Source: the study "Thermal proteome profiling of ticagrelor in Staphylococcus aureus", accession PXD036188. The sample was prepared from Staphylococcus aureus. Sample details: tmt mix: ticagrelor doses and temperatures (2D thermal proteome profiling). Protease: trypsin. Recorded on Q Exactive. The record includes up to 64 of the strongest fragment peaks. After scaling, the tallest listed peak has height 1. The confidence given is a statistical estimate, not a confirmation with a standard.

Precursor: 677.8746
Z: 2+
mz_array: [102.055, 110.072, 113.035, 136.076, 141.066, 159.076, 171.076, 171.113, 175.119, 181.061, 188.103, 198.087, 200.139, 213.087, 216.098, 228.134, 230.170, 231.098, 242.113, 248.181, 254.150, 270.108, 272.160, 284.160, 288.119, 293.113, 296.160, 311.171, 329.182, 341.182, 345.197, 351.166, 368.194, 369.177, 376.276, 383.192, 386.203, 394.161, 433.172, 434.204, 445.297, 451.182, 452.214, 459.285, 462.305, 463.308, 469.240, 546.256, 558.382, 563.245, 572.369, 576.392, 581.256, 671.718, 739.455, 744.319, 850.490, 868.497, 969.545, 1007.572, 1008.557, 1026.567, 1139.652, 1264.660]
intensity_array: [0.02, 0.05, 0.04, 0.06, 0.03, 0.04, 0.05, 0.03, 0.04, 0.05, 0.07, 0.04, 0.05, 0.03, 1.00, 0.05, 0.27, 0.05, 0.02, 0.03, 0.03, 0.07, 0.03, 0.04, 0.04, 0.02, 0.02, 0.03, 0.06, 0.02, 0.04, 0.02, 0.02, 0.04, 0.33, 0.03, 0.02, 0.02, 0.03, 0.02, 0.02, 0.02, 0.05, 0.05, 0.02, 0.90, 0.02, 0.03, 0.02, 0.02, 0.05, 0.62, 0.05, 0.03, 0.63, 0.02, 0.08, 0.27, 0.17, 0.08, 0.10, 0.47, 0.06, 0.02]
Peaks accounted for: [(376.28, "y1 +K[TMT6plex]"), (463.31, "y2 +S"), (576.39, "y3 +L"), (739.46, "y4 +Y"), (868.50, "y5 +E"), (969.55, "y6 +T"), (1026.57, "y7 +G"), (1139.65, "y8 +I"), (216.10, "b2 +TN"), (329.18, "b3 +I"), (386.20, "b4 +G"), (445.30, "y2-H2O"), (558.38, "y3-H2O"), (850.49, "y5-H2O"), (1008.56, "y7-H2O"), (198.09, "b2-H2O"), (311.17, "b3-H2O"), (368.19, "b4-H2O"), (369.18, "b4-NH3"), (469.24, "b5-H2O"), (188.10, "a2"), (141.07, "internal GT-H2O"), (159.08, "internal GT"), (171.11, "internal IG"), (200.14, "internal NI-CO"), (213.09, "internal TE-H2O"), (228.13, "internal NI"), (231.10, "internal TE"), (254.15, "internal IGT-H2O"), (270.11, "internal GTE-H2O"), (272.16, "internal IGT"), (288.12, "internal GTE"), (293.11, "internal EY"), (394.16, "internal TEY"), (451.18, "internal GTEY"), (102.06, "imm E"), (136.08, "imm Y"), (230.17, "intact tag")]
Call: TNIGTEYLSK[TMT6plex] (prob. 0.99)
Molecular formula: C57[13C]4H100N13[15N]O20
Precursor error: +0.3 ppm
Intensity explained: 86%
Organism: Staphylococcus aureus